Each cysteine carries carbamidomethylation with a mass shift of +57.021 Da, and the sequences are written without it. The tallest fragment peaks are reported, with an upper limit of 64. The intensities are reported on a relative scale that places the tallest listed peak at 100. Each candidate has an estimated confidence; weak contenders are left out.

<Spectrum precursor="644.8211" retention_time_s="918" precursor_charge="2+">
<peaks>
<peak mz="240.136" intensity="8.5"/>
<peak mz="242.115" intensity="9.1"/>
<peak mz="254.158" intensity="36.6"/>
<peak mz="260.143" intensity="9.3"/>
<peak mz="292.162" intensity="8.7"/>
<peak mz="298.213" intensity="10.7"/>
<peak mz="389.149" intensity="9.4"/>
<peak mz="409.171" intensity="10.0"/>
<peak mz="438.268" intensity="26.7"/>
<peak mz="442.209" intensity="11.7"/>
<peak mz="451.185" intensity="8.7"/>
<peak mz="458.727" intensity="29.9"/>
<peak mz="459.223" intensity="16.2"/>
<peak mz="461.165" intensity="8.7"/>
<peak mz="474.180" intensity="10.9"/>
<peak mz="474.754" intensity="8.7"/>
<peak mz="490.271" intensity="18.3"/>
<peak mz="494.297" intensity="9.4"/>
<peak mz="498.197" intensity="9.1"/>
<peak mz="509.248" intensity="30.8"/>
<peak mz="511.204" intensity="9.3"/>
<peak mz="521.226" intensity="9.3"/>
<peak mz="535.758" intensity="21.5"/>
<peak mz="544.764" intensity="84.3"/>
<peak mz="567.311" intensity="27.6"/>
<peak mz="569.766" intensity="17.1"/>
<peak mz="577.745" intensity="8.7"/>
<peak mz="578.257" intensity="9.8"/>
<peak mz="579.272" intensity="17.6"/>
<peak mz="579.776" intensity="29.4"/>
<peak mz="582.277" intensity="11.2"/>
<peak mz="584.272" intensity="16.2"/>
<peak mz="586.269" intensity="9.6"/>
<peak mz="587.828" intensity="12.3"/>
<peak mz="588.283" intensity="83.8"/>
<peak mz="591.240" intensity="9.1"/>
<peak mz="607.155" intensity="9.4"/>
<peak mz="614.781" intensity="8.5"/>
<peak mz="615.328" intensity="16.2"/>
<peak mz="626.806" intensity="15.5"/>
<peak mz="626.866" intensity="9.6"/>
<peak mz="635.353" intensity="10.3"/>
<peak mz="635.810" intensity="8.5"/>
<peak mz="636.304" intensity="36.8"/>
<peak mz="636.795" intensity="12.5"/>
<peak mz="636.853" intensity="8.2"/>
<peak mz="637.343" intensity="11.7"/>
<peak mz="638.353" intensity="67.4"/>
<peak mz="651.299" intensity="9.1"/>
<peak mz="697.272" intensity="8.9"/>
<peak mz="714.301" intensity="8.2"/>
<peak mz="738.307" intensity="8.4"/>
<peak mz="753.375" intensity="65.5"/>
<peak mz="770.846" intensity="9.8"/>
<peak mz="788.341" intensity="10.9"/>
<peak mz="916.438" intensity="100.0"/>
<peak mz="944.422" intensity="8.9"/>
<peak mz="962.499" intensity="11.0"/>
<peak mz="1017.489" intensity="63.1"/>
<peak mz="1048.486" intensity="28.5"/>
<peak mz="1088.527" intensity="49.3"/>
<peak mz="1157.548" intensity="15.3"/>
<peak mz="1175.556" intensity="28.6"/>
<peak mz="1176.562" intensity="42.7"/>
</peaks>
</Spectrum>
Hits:
1. LSATYFDEKSK, more likely than not
2. LSATYDFEKSK, less likely
Two adjacent residues could be the other way round.
Ion assignments (first sequence):
m/z 753.375: y6
m/z 916.438: y7
m/z 458.727: y7^2+
m/z 1017.489: y8
m/z 509.248: y8^2+
m/z 1088.527: y9
m/z 544.764: y9^2+
m/z 1175.556: y10
m/z 588.283: y10^2+
m/z 535.758: y9-H2O^2+
m/z 1157.548: y10-H2O
m/z 579.272: y10-H2O^2+
m/z 579.776: y10-NH3^2+

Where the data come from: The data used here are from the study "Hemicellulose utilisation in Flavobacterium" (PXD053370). Taxon: Flavobacterium sp. F52. Sample conditions: material: whole cells; medium: minimal A medium with glucose. The protein sample was treated with trypsin for digestion. For these measurements the instrument was Orbitrap Fusion.